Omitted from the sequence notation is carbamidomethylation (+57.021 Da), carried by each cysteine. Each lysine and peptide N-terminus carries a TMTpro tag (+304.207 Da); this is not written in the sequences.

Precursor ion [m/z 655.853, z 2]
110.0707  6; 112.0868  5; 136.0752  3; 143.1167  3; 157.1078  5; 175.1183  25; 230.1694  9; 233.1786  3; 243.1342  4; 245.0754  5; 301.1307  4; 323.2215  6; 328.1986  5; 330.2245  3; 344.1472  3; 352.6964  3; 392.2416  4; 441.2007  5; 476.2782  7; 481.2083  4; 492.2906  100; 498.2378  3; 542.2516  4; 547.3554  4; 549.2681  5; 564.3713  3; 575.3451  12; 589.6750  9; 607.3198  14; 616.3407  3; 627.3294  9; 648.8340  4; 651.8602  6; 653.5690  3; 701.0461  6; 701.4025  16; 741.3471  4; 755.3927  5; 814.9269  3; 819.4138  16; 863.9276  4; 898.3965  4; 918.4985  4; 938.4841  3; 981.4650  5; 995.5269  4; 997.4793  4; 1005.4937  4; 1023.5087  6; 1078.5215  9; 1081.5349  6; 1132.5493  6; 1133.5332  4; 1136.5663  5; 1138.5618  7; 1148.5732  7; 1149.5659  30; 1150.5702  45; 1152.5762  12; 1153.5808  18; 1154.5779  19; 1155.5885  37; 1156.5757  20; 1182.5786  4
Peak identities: 112.09 (imm R-NH3), 157.11 (y1-H2O), 175.12 (y1), 328.20 (y3-NH3), 476.28 (b2), 492.29 (y4), 547.36 (a3), 575.35 (b3), 607.32 (y5), 819.41 (b5), 1005.49 (b7-H2O), 1023.51 (b7)
Potential peptides:
#1 GNVEDFGLR, probability 99%
Mods: only the fixed ones
Chemical formula: C51[13C]7H92N14[15N]2O18
Calculated mass: 1309.6951 Da
Backbone bonds with an ion: 6 of 8
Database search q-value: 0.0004
Residues whose order the peaks leave open: G1-N2, F6-G7

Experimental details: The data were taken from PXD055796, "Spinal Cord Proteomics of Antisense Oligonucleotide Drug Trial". Taxon: Homo sapiens. Conditions of this sample: run type: fraction series; material: spinal cord tissue; extract: high-pH reversed-phase peptide fraction; fraction: 62. Digestion of the proteins employed trypsin. The measurements used Orbitrap Astral as the mass spectrometer and HCD for fragmentation.